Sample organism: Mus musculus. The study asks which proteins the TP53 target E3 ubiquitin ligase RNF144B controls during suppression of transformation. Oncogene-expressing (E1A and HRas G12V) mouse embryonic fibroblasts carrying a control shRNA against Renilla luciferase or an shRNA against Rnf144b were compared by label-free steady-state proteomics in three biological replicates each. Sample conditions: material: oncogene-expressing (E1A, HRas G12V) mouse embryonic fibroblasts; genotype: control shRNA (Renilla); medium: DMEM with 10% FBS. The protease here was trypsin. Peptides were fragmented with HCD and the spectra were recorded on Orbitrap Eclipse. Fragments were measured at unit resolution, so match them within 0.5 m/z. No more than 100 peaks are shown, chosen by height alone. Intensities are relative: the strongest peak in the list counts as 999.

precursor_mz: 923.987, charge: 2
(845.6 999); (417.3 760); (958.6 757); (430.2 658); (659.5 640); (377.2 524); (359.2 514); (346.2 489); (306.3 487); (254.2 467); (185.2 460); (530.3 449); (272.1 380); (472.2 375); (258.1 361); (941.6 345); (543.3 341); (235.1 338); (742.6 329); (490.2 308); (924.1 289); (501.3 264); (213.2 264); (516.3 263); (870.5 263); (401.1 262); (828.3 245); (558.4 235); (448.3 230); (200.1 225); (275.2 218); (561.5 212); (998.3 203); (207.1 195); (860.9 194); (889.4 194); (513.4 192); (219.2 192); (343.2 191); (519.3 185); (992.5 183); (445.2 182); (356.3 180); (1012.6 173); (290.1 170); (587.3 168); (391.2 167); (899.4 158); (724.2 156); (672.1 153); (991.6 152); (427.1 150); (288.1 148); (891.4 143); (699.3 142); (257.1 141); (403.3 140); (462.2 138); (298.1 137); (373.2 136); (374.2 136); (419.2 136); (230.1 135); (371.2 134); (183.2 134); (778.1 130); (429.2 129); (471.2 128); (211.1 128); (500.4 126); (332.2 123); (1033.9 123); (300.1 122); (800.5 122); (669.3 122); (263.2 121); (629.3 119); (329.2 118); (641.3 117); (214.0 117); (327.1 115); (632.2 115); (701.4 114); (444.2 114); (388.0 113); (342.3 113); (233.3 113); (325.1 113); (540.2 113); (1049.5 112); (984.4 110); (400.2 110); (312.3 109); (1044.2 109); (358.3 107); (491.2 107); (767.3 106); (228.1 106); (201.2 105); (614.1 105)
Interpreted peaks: y2 +QK (275.2), y3 +A (346.2), y4 +A (417.3), y5 +L (530.3), y6 +E (659.5), y7 +W (845.6), y8 +L (958.6), b2 +AL (185.2), b3 +S (272.1), b4 +F (419.2), b5 +A (490.2), b6 +A (561.5), b9 +AQE (889.4), y3-NH3 (329.2), y4-NH3 (400.2), y6-H2O (641.3), b3-H2O (254.2), b5-H2O (472.2), b6-H2O (543.3), a4 (391.2), b5 13C (491.2)
Peptide call: ALSFAAAQELWELAAQK (0.99)
PTMs: none
Elemental formula: C85H131N21O25
Theoretical neutral mass: 1845.9625 Da
Explained intensity: 35%
Bonds covered: 12 of 16
Source protein: Biliverdin reductase A (Blvra, Q9CY64)
Residues: 100-116
Taxon: Mus musculus
Peptide ends: one end was not made by the enzyme
Order not shown by the fragments: A1-L2, A7-E9, Q16-K17